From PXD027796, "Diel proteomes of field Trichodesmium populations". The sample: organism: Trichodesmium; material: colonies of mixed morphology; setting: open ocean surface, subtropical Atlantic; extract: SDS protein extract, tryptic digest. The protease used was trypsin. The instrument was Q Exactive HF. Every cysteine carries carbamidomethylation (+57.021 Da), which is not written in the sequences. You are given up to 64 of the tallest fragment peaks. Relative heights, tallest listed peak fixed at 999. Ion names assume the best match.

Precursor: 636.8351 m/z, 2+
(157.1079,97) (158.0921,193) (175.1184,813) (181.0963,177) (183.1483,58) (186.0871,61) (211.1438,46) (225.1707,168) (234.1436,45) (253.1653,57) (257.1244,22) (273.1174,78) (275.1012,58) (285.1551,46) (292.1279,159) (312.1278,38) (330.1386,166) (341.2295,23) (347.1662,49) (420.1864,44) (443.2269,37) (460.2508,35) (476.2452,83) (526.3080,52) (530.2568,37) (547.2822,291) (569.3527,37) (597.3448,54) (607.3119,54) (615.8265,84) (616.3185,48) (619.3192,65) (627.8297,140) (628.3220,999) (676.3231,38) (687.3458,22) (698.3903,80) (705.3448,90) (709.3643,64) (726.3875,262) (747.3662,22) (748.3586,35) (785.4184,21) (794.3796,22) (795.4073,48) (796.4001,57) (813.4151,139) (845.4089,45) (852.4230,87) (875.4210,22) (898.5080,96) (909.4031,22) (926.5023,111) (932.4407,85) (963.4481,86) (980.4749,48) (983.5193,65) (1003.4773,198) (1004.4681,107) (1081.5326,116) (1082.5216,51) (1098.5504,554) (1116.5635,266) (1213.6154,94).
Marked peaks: {"175.12": "y1+ +R", "347.17": "y3+ +GD", "460.25": "y4+ +L", "547.28": "y5+ +S", "676.32": "y6+ +E", "747.37": "y7+ +A", "875.42": "y8+ +Q", "932.44": "y9+ +G", "1003.48": "y10+ +A", "1116.56": "y11+ +L", "341.23": "b3+ +RLA", "526.31": "b5+ +GQ", "597.34": "b6+ +A", "726.39": "b7+ +E", "813.42": "b8+ +S", "926.50": "b9+ +L", "983.52": "b10+ +G", "1098.55": "b11+ +D", "157.11": "y1-H2O+", "158.09": "y1-NH3+", "273.12": "y2-NH3+", "330.14": "y3-NH3+", "443.23": "y4-NH3+", "530.26": "y5-NH3+", "253.17": "b2-NH3+", "709.36": "b7-NH3+", "795.41": "b8-H2O+", "796.40": "b8-NH3+", "1081.53": "b11-NH3+", "569.35": "a6+", "698.39": "a7+", "785.42": "a8+", "898.51": "a9+", "627.83": "precursor-H2O++", "628.32": "precursor-NH3++", "186.09": "internal GQ", "257.12": "internal AGQ"}
Proposed peptide: RLAGQAESLGDR
Confidence: 0.99
Precursor mass error: -2.0 ppm; Intensity explained: 74%
Further peaks fit a co-eluting peptide: YQQFGTAGNASK [z=2] - y2+ 234.14, b2+ 292.13, b3+ 420.19, y5+ 476.25, y9+ 852.42, y10+ 980.47